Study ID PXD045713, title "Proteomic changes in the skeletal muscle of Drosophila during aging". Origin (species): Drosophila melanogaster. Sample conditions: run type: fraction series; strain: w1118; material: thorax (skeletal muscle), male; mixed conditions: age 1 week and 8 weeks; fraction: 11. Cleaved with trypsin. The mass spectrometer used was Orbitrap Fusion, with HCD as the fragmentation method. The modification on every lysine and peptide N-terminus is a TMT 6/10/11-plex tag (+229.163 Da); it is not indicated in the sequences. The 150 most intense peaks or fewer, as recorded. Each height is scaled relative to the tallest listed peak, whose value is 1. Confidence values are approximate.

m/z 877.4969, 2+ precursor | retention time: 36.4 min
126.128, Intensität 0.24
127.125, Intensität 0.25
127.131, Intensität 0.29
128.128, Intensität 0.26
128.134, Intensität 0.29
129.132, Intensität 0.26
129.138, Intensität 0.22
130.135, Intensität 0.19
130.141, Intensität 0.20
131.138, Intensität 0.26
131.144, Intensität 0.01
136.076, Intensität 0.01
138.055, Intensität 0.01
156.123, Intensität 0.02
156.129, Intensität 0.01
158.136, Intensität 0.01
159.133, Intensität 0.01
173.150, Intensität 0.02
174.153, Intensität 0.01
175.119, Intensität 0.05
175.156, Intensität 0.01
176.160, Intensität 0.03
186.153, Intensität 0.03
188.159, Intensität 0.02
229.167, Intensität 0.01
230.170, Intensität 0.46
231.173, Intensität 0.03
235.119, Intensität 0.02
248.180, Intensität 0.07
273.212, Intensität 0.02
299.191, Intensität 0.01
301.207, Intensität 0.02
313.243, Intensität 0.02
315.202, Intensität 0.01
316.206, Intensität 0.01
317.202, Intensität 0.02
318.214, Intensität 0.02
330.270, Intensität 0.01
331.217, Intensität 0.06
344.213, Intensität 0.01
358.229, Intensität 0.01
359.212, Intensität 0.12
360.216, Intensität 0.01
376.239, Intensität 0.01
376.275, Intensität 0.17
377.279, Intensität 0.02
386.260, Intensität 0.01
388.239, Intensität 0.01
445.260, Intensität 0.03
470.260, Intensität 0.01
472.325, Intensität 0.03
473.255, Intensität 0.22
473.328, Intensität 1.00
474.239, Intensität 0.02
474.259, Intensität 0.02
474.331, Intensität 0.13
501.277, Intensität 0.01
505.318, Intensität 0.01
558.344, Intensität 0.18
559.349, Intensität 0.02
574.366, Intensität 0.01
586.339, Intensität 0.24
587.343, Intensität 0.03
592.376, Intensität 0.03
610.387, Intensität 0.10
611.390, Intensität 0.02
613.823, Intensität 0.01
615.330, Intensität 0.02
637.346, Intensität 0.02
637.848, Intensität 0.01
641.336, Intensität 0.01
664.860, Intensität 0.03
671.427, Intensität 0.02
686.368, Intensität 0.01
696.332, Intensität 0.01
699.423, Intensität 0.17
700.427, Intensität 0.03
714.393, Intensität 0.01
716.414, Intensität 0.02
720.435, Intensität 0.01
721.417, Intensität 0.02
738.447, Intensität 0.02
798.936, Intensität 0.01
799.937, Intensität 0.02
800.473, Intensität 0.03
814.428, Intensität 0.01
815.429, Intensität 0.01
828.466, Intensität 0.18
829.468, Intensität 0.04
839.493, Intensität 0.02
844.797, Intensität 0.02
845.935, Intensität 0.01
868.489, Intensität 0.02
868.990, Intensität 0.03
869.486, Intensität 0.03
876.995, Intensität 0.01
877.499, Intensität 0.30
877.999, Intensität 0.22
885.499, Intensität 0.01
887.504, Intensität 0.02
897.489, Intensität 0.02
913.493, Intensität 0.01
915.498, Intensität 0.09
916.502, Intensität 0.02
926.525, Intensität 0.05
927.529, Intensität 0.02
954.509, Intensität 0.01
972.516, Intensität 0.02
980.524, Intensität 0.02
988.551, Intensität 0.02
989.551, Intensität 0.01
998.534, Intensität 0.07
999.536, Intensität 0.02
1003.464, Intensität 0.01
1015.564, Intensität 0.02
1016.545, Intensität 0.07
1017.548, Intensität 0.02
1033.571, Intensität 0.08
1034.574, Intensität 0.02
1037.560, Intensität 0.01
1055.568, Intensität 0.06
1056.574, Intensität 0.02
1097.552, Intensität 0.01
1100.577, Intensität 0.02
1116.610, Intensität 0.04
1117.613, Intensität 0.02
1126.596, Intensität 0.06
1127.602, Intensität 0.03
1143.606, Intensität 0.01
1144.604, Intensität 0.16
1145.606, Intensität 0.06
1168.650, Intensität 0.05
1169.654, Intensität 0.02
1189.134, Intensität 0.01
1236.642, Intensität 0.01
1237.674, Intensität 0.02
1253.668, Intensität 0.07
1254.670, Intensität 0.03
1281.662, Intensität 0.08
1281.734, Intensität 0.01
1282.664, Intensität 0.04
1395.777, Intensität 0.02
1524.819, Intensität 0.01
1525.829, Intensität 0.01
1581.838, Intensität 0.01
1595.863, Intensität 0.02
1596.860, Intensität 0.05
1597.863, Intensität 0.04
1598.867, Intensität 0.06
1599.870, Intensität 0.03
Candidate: ENIIESTQHPK 0.99
Modifications: only the fixed ones
Formula: C71[13C]8H130N18[15N]2O24
Matched intensity: 85%
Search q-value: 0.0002
Protein match: Titin (sls, Q9I7U4)
Order not shown by the fragments: none
Peak assignments: y2 473.328 | cleaved tag 230.170 | parent 2+ 877.499 | reporter 127.131 | reporter 128.134 | reporter 131.138 | reporter 129.132 | reporter 128.128 | reporter 127.125 | b3 586.339 | reporter 126.128 | parent 2+ isotope 877.999 | reporter 129.138 | b2 473.255 | reporter 130.141 | reporter 130.135 | b5 828.466 | a3 558.344 | y1 376.275 | b4 699.423 | b8 1144.604 | y2 isotope 474.331 | b1 359.212 | y3 610.387 | b6 915.498 | b9 1281.662 | b7-H2O 998.534 | a9 1253.668 | b7 1016.545 | b8-H2O 1126.596 | b8 isotope 1145.606 | y7 1055.568 | a1 331.217 | y6 926.525 | y8 1168.650 | b9 isotope 1282.664 | a8 1116.610 | b5 isotope 829.468 | cleaved tag isotope 231.173 | b3 isotope 587.343 | a2 445.260 | a9 isotope 1254.670 | a5 800.473 | parent-NH3 2+ 868.990 | b4 isotope 700.427 | y3-H2O 592.376 | b8-H2O isotope 1127.602 | parent-NH3 2+ isotope 869.486 | y10 1395.777 | y8 isotope 1169.654 | b7 isotope 1017.548 | y5 839.493 | b2 isotope 474.259 | a4 671.427 | a3 isotope 559.349 | b6 isotope 916.502 | parent-H2O 2+ 868.489 | b7-H2O isotope 999.536 | y4-NH3 721.417 | b6-H2O 897.489 | a7 988.551 | y7 isotope 1056.574 | y6 isotope 927.529 | y4 738.447 | y3 isotope 611.390 | a8 isotope 1117.613 | y1 isotope 377.279 | a6 887.504 | int. HP 235.119 | y4-H2O 720.435 | b1 isotope 360.216 | reporter 131.144 | int. NIIE 470.260 | a7 isotope 989.551 | y7-H2O 1037.560 | b9 2+ 641.336 | y9 1281.734